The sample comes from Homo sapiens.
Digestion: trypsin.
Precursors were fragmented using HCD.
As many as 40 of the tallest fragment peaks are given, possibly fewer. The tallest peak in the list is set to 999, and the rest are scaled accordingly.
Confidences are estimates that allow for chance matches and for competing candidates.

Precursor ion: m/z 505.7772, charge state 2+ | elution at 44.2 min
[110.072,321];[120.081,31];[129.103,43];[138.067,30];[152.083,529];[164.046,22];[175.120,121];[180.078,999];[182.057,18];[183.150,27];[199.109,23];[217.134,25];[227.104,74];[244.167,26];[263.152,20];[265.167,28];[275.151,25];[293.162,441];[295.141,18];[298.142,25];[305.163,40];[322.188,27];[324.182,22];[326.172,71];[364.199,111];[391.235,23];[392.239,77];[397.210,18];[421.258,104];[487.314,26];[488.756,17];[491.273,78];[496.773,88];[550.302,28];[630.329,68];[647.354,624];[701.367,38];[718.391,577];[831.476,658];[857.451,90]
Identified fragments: 175.12 (y1) | 322.19 (y2) | 421.26 (y3) | 550.30 (y4) | 647.35 (y5) | 324.18 (y5^2) | 718.39 (y6) | 831.48 (y7) | 180.08 (b1) | 293.16 (b2) | 364.20 (b3) | 305.16 (y2-17) | 630.33 (y5-17) | 701.37 (y6-17) | 275.15 (b2-18) | 152.08 (a1) | 265.17 (a2) | 496.77 (precursor-18^2) | 199.11 (int(PE-28)) | 227.10 (int(PE)) | 298.14 (int(APE)) | 326.17 (int(PEV)) | 397.21 (int(APEV)) | 110.07 (immonium H) | 120.08 (immonium F)
Matches:
  [Acetyl]-HLAPEVFR (confidence 99%)
Formula: C47H71N13O12
Precursor mass error: +5.3 ppm
Taxon: Homo sapiens
Neutral mass: 1009.540 Da
Order not fixed by the main ion series: none